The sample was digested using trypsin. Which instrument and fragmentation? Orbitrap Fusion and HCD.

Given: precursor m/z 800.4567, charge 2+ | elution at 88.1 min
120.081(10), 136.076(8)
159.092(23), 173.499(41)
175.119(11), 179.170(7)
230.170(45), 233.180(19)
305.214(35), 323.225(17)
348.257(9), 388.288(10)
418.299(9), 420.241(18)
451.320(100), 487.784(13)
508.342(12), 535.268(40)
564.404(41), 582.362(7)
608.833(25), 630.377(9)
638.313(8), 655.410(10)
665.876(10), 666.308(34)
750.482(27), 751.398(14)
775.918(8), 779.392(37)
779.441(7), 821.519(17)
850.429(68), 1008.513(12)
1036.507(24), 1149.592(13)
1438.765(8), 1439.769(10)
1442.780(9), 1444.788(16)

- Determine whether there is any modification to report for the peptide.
  Yes, modified as follows: a TMTpro tag on the N-terminus and a TMTpro tag on K8.

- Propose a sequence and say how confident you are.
  [TMTpro]-DDMLAWIK[TMTpro]
Match confidence: near certain
Alternatives: none

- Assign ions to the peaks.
  159.092: imm(W), 305.214: whole tag, 420.241: b1+, 451.320: y1+, 535.268: b2+, 564.404: y2+, 638.313: a3+, 666.308: b3+, 750.482: y3+, 751.398: a4+, 779.392: b4+, 821.519: y4+, 850.429: b5+, 1008.513: a6+, 1036.507: b6+, 1149.592: b7+

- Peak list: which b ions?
  b1, b2, b3, b4, b5, b6 and b7.

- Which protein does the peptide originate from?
  Rho GTPase-activating protein 21 (Arhgap21, A0A8I6GDA1), residues 1057 to 1064 (not unique: other genes encoding it, 1).

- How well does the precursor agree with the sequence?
  The calculated value is m/z 800.4566, and the resulting error is +0.1 ppm.

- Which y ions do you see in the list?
  y1, y2, y3 and y4.